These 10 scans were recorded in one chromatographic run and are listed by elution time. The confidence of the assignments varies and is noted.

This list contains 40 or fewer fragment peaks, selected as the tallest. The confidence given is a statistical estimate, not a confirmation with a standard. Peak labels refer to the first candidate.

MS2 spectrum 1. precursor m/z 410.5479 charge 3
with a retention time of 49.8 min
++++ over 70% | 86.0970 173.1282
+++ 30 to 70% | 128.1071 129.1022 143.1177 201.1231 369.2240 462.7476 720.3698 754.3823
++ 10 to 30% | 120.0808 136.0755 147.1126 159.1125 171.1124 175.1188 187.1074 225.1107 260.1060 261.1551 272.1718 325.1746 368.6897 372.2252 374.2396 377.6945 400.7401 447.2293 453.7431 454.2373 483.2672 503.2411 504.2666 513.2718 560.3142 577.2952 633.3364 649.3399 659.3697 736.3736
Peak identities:
m/z 147.1126: y1 +K
m/z 462.7476: y8++
m/z 513.2718: y9++ +T
m/z 504.2666: b5
m/z 129.1022: y1-H2O
m/z 649.3399: y5-H2O
m/z 325.1746: y5-H2O++
m/z 453.7431: y8-H2O++
m/z 454.2373: y8-NH3++
m/z 86.0970: immonium L/I
m/z 120.0808: immonium F
Putative IDs: {"TTTVTGIEMFK at M+2": "unlikely, 30%", "none of these": "likely, 70%"}

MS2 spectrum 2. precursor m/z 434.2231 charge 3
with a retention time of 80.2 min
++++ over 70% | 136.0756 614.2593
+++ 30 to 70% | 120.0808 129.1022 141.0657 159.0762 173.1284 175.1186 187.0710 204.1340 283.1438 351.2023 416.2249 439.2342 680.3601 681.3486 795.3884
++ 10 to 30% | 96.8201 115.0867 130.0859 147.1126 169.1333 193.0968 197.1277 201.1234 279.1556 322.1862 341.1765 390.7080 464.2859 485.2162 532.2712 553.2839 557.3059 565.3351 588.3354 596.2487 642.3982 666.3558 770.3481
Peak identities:
m/z 175.1186: y1 +R
m/z 322.1862: y2 +F
m/z 485.2162: y3 +M[Dioxidation]
m/z 614.2593: y4 +E
m/z 770.3481: y6 +GV
m/z 588.3354: b6
m/z 596.2487: y4-H2O
m/z 120.0808: immonium F
Putative IDs: {"KTTVTGVEM[Dioxidation]FR": "probable, 90%"}

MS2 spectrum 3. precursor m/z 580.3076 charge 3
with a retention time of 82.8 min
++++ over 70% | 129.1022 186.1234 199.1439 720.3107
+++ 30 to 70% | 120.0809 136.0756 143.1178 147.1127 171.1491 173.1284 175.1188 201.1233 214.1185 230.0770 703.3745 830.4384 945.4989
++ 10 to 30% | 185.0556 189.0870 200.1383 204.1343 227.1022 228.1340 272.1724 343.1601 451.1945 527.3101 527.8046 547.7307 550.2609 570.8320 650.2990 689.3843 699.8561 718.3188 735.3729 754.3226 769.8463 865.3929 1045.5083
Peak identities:
m/z 147.1127: y1 +K
m/z 699.8561: y15++
m/z 735.3729: y16++ +A
m/z 200.1383: y2-H2O
m/z 201.1233: y2-NH3
m/z 129.1022: a2
Putative IDs: {"GVIASSAGN[Deamidated]HAQGVALSAK": "unlikely, 35%", "GVIASSAGNHAQ[Deamidated]GVALSAK": "unlikely, 10%", "none of these": "possible, 55%"}

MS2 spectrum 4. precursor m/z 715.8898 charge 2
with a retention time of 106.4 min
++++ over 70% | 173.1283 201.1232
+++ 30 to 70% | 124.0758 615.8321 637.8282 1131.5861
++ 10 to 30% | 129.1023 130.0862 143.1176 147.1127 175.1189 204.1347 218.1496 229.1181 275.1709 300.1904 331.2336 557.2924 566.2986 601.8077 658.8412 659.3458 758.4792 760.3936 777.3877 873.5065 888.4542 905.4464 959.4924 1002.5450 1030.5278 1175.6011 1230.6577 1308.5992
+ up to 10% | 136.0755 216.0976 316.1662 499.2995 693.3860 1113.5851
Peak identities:
m/z 147.1127: y1 +K
m/z 218.1496: y2 +A
m/z 331.2336: y3 +L
m/z 758.4792: y6 +K[Carbamidomethyl]LE
m/z 873.5065: y7 +D
m/z 1002.5450: y8 +E
m/z 1131.5861: y9 +E
m/z 566.2986: y9++
m/z 1230.6577: y10 +V
m/z 615.8321: y10++
m/z 201.1232: b2 +SL
m/z 300.1904: b3 +V
m/z 129.1023: y1-H2O
m/z 130.0862: y1-NH3
m/z 1113.5851: y9-H2O
m/z 557.2924: y9-H2O++
m/z 173.1283: a2
m/z 229.1181: internal-VE
Putative IDs: {"SLVEEDK[Carbamidomethyl]LELAK": "possible, 50%", "SLVEEDKLE[Carbamidomethyl]LAK": "unlikely, 25%", "none of these": "unlikely, 25%"}

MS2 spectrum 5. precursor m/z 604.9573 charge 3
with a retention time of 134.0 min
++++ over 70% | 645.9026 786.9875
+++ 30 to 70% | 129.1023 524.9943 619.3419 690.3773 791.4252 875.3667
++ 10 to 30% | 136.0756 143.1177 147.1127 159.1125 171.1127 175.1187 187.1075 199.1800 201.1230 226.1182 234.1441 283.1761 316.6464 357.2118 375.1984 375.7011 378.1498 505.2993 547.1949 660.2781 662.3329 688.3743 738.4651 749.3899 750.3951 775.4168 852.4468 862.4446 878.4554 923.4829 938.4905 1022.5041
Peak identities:
m/z 147.1127: y1 +K
m/z 234.1441: y2 +S
m/z 505.2993: y5 +TGL
m/z 619.3419: y6 +N
m/z 690.3773: y7 +A
m/z 791.4252: y8 +T
m/z 938.4905: y9 +F
m/z 547.1949: b4
m/z 660.2781: b5 +I
m/z 875.3667: b8 +TGG
m/z 129.1023: y1-H2O
Putative IDs: {"M[Oxidation]HDFITGGFTANTGLSK": "probable, 95%"}

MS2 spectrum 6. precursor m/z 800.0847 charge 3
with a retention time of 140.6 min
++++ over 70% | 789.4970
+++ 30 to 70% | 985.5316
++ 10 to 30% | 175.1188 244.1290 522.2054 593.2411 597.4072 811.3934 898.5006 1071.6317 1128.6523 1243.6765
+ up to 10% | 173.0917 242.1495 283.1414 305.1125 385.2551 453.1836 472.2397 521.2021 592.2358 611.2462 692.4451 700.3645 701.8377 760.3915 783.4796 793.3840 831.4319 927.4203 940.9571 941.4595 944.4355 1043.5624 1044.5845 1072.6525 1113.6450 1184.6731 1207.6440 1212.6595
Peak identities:
m/z 175.1188: y1 +R
m/z 597.4072: y5
m/z 783.4796: y7 +GE
m/z 898.5006: y8 +N[Deamidated]
m/z 985.5316: y9 +S
m/z 1212.6595: y12 +GGI
m/z 242.1495: b2 +LQ
m/z 944.4355: b10
m/z 927.4203: b10-NH3
Putative IDs: {"LQTATNNSGGIQGGISN[Deamidated]GEPIVIR at M+1": "likely, 80%", "none of these": "unlikely, 20%"}

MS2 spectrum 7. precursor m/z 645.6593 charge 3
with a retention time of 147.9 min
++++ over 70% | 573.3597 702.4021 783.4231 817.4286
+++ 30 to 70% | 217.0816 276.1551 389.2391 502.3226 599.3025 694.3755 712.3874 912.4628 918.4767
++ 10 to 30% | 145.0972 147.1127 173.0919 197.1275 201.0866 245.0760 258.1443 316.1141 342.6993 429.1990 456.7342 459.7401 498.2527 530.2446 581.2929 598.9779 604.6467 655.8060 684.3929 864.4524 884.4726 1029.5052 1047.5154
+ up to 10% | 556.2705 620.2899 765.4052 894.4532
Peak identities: no assignments
Putative IDs: no peptide assigned

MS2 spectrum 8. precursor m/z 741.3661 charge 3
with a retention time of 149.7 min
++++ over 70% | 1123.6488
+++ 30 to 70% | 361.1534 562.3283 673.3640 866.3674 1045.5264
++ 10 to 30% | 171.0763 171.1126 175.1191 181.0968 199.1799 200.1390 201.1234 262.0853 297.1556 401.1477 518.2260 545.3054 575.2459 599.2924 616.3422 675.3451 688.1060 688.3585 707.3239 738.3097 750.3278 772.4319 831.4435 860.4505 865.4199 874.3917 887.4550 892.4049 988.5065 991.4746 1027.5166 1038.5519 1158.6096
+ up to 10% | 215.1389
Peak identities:
m/z 175.1191: y1 +R
m/z 545.3054: y4 +LQE
m/z 616.3422: y5 +A
m/z 673.3640: y6 +G
m/z 772.4319: y7 +V
m/z 887.4550: y8 +D
m/z 988.5065: y9 +T
m/z 1045.5264: y10 +G
m/z 1158.6096: y11 +L
m/z 518.2260: b5
m/z 575.2459: b6 +G
m/z 738.3097: b7 +Y
m/z 866.3674: b8 +Q
m/z 1027.5166: y10-H2O
m/z 401.1477: b4-H2O
Putative IDs: {"M[Oxidation]P[Oxidation]SAVGYQPTLGTDVGALQER": "likely, 70%", "none of these": "unlikely, 30%"}

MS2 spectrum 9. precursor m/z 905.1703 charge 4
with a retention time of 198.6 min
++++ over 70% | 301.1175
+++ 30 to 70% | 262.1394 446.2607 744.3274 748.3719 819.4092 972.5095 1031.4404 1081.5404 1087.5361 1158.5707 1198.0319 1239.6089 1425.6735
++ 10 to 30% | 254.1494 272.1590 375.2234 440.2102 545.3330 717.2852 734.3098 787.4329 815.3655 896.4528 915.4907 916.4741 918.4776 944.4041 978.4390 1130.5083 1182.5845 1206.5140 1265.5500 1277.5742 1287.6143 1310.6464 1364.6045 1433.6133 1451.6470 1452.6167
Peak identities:
m/z 262.1394: y2 +DK
m/z 375.2234: y3 +I
m/z 446.2607: y4 +A
m/z 545.3330: y5 +V
m/z 787.4329: y7 +NQ
m/z 915.4907: y9 +GA
m/z 972.5095: y10 +G
m/z 1087.5361: y11 +D
m/z 1158.5707: y12 +A
m/z 1287.6143: y13 +E
m/z 734.3098: b8
m/z 978.4390: b10 +PF
m/z 1206.5140: b14
m/z 717.2852: b8-NH3
m/z 1433.6133: b17-H2O
m/z 254.1494: internal-SLA-H2O
m/z 272.1590: internal-SLA
Putative IDs: {"AGNFGGETPFGGGGASSLATLETSYEADGGANQVAIDK at M+1": "probable, 90%"}

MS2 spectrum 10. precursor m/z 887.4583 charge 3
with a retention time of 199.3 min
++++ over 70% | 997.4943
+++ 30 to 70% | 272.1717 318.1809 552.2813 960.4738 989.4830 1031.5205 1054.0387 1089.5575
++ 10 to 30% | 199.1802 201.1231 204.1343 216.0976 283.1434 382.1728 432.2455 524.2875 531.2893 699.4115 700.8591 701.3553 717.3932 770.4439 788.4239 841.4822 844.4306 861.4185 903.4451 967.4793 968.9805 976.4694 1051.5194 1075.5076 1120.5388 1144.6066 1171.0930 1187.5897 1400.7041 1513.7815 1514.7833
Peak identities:
m/z 204.1343: y2 +GK
m/z 432.2455: y4 +LD
m/z 788.4239: y7 +QID
m/z 903.4451: y8 +D
m/z 1031.5205: y9 +K
m/z 1144.6066: y10 +L
m/z 318.1809: b3 +GLF
m/z 552.2813: b5 +YA
m/z 976.4694: b9
m/z 1187.5897: b11 +PN
m/z 989.4830: y18-H2O++
m/z 524.2875: a5
m/z 382.1728: internal-FYA
Putative IDs: {"GLFYAIGH[Oxidation]TPNTDLLKDQIDLDGK": "unlikely, 20%", "GLFYAIGHTP[Oxidation]NTDLLKDQIDLDGK": "unlikely, 20%", "none of these": "possible, 60%"}

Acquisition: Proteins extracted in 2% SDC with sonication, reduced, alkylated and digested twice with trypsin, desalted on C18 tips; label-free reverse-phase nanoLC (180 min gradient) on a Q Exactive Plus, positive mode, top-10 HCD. Protease for the digest: trypsin. Fragmentation was done with HCD.